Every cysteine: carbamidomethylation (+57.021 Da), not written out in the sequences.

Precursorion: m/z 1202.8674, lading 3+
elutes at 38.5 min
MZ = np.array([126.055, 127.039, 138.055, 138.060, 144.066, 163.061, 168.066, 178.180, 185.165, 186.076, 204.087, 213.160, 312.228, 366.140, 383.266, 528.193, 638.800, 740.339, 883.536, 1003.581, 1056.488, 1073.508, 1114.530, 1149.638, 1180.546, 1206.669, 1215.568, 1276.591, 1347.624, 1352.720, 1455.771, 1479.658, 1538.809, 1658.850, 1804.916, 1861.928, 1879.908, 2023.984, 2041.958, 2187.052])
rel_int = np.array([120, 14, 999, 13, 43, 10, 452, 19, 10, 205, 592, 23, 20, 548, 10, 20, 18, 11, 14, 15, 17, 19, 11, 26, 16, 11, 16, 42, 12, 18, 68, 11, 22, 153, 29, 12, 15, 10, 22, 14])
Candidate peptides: {"VLVAPPSEEANTTK carrying about 2150 Da of N-glycan of unsettled composition, taking the precursor as the M+1 isotope peak": "high, 90%"}
Neutral mass: 3605.580 Da
Peak assignments:
mz,ion
138.055,ox HexNAc fragment
144.066,ox HexNAc fragment
168.066,ox HexNAc-2H2O
185.165,a_2
186.076,ox HexNAc-H2O
204.087,ox HexNAc
213.160,b_2
312.228,b_3
366.140,ox HexHexNAc
383.266,b_4
528.193,ox Hex2HexNAc
1056.488,y_10-NH3
1073.508,y_10
1455.771,Y0
1658.850,Y1
1861.928,Y2
2023.984,Y3

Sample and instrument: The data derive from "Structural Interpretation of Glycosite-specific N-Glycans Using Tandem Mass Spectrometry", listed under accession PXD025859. Recorded for this sample: organism: Mus musculus; material: brain; treatment: sialidase. Protease for the digest: trypsin. Fragmentation by HCD; spectra measured on Orbitrap Fusion Lumos.